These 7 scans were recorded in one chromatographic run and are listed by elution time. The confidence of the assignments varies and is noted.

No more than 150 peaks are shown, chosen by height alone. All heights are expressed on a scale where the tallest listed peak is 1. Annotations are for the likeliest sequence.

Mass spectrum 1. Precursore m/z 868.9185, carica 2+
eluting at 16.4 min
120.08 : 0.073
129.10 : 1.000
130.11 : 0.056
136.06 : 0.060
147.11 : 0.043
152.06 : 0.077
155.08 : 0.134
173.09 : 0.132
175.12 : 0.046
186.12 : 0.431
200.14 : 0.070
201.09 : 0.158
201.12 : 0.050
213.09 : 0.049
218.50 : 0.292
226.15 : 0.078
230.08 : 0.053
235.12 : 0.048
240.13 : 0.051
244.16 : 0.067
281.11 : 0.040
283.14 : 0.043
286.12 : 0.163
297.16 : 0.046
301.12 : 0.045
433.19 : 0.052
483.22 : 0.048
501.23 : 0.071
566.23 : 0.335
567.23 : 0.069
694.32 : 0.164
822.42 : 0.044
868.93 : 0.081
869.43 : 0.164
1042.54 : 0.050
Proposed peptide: none found

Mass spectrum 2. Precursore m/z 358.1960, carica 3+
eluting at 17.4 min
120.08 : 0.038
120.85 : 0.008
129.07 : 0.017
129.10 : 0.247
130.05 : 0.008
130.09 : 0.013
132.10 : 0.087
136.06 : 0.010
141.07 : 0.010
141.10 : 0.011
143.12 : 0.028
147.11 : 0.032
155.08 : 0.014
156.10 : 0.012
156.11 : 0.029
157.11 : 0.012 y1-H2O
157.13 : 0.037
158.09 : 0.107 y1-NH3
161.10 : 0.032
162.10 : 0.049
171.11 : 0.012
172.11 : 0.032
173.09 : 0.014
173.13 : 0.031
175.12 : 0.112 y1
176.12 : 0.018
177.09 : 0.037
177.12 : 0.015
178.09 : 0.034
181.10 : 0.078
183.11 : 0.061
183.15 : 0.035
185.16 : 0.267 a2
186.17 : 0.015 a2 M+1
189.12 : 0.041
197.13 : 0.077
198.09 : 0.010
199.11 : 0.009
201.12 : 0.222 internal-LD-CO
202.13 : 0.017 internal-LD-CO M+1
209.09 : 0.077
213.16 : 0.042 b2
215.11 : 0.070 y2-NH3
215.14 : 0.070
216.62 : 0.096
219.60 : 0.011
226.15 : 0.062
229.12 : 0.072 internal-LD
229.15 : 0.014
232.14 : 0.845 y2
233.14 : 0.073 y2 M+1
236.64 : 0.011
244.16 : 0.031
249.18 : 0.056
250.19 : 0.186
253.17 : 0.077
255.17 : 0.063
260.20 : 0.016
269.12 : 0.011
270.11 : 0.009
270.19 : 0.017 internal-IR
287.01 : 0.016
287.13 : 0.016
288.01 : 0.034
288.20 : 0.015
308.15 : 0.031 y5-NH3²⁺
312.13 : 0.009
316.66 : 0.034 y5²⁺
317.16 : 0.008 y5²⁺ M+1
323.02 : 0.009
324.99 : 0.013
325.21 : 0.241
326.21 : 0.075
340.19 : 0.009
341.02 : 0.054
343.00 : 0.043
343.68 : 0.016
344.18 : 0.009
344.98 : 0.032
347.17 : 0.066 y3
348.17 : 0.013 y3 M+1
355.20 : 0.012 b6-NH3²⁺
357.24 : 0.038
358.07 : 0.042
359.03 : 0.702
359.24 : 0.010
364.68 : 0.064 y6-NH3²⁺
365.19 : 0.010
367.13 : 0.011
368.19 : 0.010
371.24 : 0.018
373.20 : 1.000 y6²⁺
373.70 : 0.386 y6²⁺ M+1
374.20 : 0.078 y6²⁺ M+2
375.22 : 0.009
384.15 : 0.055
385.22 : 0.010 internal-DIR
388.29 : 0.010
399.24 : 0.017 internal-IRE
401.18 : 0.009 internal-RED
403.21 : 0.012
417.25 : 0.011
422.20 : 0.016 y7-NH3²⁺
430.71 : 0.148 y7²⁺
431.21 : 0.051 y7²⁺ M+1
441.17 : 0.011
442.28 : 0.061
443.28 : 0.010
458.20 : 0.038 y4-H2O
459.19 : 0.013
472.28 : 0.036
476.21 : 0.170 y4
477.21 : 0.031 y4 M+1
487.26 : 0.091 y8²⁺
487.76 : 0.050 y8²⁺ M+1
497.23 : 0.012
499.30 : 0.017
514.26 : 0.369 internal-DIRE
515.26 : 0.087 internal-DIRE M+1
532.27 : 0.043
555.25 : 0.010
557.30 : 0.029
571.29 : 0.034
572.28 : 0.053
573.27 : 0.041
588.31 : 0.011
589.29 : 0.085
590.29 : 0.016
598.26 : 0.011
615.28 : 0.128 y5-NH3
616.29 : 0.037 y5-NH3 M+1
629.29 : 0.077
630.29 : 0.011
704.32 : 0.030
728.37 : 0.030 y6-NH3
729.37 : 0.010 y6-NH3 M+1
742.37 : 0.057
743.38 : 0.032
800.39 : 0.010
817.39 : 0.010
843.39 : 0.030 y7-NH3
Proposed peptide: VLDIREDGR (99%)
Modified residues: none
Precursor error: -1.0 ppm
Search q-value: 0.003
Order not fixed by the main ion series: none

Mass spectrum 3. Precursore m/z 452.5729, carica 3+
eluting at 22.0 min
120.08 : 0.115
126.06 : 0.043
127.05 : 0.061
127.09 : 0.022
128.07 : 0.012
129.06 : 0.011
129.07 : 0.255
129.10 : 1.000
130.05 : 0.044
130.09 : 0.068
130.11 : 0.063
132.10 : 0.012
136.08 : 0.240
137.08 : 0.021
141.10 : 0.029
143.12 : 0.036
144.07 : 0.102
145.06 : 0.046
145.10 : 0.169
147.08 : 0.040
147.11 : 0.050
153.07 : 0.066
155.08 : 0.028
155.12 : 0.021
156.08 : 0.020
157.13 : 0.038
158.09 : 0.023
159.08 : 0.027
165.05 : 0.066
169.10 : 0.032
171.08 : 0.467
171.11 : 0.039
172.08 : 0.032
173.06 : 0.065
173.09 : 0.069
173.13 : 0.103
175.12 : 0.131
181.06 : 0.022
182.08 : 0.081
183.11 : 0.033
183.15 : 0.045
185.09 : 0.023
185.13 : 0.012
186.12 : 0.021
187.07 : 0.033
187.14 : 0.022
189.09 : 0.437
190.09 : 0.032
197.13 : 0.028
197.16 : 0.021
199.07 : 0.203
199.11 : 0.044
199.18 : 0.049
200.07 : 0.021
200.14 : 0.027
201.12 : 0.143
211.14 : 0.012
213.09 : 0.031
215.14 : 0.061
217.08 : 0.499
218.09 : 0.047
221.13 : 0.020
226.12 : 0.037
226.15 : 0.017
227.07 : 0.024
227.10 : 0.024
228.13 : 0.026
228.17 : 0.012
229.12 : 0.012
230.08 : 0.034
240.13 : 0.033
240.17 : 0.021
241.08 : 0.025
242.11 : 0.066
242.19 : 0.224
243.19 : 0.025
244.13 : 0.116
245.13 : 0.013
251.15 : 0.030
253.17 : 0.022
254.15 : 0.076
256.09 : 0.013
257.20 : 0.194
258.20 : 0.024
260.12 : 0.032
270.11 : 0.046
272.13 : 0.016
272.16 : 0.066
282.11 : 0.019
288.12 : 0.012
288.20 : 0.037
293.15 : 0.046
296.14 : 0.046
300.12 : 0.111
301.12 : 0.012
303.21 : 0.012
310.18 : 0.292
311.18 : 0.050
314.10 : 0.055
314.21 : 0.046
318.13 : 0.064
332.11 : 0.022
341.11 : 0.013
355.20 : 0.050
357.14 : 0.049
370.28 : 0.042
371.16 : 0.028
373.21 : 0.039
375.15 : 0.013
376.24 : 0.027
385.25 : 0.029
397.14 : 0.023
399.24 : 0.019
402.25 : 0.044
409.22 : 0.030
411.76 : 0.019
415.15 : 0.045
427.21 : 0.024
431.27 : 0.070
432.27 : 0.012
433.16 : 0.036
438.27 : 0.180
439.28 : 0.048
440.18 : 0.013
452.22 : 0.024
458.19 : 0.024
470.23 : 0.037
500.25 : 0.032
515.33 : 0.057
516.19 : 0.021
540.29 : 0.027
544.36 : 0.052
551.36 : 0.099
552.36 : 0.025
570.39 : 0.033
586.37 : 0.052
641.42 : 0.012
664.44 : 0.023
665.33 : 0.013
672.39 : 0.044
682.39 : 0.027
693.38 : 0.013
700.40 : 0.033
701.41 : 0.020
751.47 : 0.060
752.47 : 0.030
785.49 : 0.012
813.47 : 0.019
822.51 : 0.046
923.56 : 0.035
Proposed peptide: no confident match

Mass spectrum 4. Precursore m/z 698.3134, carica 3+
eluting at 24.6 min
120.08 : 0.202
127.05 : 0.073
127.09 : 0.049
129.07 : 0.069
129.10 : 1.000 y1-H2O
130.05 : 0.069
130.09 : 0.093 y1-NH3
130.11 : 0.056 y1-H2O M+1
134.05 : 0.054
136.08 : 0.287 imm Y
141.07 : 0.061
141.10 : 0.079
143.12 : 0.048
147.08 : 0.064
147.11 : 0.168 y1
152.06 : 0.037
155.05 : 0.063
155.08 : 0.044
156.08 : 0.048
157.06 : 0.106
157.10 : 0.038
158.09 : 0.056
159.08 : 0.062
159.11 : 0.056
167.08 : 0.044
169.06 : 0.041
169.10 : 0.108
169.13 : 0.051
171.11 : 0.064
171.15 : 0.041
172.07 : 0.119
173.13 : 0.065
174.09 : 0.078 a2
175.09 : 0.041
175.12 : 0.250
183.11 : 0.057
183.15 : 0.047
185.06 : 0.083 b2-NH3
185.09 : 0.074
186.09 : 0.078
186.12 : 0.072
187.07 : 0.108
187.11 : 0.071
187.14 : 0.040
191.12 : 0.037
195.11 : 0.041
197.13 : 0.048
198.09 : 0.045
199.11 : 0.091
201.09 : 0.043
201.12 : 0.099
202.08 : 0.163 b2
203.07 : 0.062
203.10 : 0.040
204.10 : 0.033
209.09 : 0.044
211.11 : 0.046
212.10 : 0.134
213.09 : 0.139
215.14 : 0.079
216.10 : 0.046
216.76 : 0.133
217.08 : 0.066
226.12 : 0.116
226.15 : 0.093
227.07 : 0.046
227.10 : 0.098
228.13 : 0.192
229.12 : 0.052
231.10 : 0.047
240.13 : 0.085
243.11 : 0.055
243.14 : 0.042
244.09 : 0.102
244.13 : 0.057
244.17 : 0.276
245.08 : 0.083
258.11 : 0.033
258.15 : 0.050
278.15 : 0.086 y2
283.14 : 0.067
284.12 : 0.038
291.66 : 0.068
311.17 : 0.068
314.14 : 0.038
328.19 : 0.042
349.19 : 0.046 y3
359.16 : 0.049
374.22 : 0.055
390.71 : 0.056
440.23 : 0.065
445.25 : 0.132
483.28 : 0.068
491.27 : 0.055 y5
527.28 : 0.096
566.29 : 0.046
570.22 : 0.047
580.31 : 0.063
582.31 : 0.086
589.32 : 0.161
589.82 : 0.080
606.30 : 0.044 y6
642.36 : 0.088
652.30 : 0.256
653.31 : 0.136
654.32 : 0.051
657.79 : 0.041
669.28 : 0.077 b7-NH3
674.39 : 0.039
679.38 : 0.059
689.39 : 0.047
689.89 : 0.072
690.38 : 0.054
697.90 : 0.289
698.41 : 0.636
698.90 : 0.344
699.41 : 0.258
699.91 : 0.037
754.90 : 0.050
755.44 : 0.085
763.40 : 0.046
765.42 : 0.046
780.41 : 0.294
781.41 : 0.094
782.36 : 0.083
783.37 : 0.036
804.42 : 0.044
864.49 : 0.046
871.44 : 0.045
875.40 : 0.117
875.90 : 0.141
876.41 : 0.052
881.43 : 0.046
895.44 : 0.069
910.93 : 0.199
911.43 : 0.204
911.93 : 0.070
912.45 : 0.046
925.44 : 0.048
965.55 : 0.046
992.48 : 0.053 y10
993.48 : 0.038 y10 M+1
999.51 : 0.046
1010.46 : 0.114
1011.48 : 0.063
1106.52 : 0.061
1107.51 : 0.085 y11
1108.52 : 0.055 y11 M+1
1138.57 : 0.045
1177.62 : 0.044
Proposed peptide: NSSPNVSYHDGDITDAAAMK (90%)
Modified residues: none
Precursor error: +0.8 ppm
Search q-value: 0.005
Order not fixed by the main ion series: N1-S2, S3-H9, G11-T14

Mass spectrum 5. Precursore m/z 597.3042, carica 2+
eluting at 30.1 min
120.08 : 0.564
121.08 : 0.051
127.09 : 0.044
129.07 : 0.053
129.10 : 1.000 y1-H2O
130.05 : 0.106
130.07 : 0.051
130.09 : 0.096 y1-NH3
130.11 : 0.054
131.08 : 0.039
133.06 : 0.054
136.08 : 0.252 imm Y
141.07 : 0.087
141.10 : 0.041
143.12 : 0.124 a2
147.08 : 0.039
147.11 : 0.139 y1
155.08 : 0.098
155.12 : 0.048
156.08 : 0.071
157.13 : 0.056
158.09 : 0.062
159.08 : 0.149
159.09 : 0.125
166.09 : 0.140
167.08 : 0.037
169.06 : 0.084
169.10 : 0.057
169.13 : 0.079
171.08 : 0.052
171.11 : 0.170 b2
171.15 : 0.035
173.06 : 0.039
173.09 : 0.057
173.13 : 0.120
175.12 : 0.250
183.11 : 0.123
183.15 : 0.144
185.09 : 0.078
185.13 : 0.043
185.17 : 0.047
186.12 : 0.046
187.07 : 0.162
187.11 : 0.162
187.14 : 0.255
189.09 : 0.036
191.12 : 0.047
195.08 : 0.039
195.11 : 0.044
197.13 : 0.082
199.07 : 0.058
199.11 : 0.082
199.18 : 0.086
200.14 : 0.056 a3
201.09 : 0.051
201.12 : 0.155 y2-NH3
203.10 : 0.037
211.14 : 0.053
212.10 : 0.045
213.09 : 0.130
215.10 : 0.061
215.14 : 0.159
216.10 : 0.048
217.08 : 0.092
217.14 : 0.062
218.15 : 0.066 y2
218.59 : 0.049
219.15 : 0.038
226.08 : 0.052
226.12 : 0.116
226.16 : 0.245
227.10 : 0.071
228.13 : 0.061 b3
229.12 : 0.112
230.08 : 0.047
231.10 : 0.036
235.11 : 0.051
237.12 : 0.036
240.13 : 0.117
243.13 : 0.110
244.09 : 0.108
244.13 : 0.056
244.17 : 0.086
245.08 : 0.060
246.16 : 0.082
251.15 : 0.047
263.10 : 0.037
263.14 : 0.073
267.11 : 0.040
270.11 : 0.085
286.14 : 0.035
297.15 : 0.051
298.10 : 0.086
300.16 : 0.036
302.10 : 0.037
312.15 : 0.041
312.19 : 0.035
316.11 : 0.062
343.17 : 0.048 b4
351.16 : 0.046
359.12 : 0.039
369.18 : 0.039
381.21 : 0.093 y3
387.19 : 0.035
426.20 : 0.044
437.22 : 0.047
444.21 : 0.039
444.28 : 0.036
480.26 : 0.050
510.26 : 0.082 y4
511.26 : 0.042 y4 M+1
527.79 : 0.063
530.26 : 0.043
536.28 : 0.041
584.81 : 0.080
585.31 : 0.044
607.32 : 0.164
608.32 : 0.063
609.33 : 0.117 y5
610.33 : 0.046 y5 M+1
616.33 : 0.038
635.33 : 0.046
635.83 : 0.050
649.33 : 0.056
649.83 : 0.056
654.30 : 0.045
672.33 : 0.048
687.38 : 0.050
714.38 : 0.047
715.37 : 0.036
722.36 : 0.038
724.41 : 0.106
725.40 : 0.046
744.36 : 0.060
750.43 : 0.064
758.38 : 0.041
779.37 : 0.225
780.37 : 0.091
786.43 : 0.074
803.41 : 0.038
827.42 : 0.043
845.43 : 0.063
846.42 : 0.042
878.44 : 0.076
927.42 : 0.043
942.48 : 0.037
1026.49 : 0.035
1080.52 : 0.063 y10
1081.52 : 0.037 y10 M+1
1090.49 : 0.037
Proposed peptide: LGGDEIVEYAK (90%)
Modified residues: none
Precursor error: -3.1 ppm
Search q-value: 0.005
Order not fixed by the main ion series: E5-I6

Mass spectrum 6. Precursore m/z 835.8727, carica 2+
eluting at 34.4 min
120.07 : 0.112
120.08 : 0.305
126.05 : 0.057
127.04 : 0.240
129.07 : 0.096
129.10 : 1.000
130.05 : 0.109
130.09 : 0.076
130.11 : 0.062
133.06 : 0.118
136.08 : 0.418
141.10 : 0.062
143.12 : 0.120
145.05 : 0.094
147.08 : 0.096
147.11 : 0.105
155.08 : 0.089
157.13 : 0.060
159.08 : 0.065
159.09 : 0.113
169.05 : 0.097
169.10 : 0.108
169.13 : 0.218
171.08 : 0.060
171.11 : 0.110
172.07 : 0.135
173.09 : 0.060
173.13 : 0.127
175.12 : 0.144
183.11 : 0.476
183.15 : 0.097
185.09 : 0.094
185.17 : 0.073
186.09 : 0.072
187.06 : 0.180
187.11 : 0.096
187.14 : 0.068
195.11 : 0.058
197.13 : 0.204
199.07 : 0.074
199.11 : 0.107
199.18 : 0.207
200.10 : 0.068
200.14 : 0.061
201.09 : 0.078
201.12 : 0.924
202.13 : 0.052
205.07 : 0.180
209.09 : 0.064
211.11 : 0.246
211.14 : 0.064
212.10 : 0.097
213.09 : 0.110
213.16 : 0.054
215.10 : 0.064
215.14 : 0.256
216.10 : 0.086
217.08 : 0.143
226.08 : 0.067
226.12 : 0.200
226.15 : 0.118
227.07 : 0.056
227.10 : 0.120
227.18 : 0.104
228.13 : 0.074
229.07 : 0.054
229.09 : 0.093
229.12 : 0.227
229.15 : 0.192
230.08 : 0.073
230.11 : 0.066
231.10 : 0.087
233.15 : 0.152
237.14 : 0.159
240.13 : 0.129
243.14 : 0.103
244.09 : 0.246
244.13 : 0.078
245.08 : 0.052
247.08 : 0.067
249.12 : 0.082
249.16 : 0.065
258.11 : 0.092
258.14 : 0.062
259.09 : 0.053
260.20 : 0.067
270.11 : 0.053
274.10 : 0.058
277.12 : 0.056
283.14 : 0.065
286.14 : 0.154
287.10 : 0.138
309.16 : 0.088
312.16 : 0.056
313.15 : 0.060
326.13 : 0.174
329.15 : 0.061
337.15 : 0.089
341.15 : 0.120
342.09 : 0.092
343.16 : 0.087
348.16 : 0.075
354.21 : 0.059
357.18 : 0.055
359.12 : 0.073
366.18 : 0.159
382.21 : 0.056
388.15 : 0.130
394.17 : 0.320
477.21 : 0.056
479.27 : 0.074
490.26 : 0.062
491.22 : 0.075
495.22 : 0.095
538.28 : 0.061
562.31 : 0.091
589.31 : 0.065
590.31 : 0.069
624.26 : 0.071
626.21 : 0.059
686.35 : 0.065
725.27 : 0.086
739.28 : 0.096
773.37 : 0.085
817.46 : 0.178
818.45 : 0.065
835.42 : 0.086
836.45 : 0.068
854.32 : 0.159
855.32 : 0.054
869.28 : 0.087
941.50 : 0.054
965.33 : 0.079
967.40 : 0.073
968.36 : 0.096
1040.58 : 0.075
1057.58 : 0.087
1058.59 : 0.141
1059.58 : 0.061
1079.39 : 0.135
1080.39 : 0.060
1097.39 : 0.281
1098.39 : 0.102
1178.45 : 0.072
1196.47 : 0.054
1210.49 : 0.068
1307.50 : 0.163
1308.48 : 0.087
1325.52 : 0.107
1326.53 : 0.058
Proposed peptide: no reliable match

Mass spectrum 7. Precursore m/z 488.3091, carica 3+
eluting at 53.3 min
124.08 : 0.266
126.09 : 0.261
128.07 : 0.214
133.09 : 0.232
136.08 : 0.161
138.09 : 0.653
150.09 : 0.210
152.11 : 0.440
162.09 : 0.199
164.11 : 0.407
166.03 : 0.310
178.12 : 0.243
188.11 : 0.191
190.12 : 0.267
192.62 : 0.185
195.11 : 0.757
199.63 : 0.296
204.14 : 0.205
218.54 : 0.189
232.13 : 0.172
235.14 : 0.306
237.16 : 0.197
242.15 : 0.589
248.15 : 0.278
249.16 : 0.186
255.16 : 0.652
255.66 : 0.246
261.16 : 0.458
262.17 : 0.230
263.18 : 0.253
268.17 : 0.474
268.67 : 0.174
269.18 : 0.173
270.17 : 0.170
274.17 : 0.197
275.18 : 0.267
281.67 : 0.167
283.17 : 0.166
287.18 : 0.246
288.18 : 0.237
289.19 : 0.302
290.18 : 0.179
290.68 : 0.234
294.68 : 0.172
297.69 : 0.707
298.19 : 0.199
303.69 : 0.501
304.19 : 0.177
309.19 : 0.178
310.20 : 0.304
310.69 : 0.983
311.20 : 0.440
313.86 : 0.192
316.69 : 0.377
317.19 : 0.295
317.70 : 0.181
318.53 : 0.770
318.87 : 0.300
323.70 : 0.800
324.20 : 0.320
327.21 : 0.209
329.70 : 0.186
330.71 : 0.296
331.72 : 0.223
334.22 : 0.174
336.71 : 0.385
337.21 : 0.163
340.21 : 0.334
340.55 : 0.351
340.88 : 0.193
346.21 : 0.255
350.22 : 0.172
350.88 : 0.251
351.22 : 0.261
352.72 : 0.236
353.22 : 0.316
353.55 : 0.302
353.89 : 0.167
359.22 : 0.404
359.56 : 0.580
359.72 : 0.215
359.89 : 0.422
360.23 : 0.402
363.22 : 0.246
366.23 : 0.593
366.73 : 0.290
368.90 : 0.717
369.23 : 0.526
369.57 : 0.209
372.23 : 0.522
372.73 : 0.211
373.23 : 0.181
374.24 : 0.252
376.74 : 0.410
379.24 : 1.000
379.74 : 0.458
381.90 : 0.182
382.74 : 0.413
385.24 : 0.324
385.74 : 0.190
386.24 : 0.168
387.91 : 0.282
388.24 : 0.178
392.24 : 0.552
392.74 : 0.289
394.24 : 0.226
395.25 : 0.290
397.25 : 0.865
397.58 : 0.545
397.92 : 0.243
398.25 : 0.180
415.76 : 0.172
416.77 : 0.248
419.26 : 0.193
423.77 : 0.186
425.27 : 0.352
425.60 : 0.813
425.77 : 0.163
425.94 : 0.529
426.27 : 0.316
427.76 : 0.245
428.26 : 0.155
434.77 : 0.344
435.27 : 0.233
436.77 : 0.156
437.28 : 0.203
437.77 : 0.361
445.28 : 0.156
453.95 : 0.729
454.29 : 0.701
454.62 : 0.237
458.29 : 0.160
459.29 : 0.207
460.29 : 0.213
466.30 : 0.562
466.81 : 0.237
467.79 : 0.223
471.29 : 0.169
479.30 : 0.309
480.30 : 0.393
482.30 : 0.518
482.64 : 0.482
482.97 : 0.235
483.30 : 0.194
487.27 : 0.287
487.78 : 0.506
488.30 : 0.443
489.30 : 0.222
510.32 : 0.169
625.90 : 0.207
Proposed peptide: unassigned

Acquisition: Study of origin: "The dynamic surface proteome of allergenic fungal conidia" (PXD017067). Sample details: organism: Alternaria alternata; material: resting conidia. Proteins were cut into peptides with trypsin. Source instrument: Q Exactive.